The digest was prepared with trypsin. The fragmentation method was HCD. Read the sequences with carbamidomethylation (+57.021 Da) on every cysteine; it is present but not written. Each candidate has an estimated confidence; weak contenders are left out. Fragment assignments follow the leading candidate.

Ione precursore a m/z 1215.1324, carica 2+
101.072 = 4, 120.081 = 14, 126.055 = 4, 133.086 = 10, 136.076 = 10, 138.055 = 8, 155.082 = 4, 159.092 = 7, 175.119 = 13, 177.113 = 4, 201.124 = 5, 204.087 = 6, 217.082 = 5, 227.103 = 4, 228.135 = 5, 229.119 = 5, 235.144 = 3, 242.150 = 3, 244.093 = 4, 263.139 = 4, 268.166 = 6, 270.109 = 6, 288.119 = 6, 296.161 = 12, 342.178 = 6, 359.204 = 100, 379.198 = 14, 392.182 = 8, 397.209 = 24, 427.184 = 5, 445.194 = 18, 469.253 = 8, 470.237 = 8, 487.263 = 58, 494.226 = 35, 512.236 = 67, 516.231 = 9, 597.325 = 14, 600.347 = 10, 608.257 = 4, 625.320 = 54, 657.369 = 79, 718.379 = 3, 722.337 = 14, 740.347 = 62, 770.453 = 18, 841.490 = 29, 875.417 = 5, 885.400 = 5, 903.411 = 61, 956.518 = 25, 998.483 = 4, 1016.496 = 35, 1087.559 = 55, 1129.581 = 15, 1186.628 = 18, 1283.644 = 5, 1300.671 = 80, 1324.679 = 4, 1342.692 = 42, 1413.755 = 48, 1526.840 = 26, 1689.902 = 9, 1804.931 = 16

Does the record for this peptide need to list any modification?
Yes. Modification list: cyclisation to pyroglutamate on the N-terminus.

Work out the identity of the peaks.
- 175.119: y1
- 359.204: y3
- 487.263: y4
- 600.347: y5
- 657.369: y6
- 770.453: y7
- 841.490: y8
- 956.518: y9
- 1087.559: y10
- 1186.628: y11
- 1300.671: y12
- 1413.755: y13
- 1526.840: y14
- 1689.902: y15
- 1804.931: y16
- 296.161: b3
- 397.209: b4
- 512.236: b5
- 625.320: b6
- 740.347: b7
- 903.411: b8
- 1016.496: b9
- 1129.581: b10
- 1342.692: b12
- 342.178: y3-NH3
- 469.253: y4-H2O
- 470.237: y4-NH3
- 1283.644: y12-NH3
- 379.198: b4-H2O
- 494.226: b5-H2O
- 722.337: b7-H2O
- 885.400: b8-H2O
- 998.483: b9-H2O
- 1324.679: b12-H2O
- 268.166: a3
- 597.325: a6
- 875.417: a8
- 201.124: int DI-CO
- 217.082: int TD
- 228.135: int IN
- 229.119: int DI
- 242.150: int LQ
- 270.109: int ATD-H2O
- 288.119: int ATD
- 392.182: int IDY
- 445.194: int TDID
- 101.072: immonium Q
- 136.076: immonium Y

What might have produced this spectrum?
[-17.0265]-QLATDIDYLINVMDALGLQPSR - firm, 99%

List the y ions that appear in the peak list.
y1, y3, y4, y5, y6, y7, y8, y9, y10, y11, y12, y13, y14, y15 and y16.

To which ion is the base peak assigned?
The ion y3 gives the peak at m/z 359.204; it corresponds to the last 3 residues (PSR), charge 1+.

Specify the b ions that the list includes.
b3, b4, b5, b6, b7, b8, b9, b10 and b12.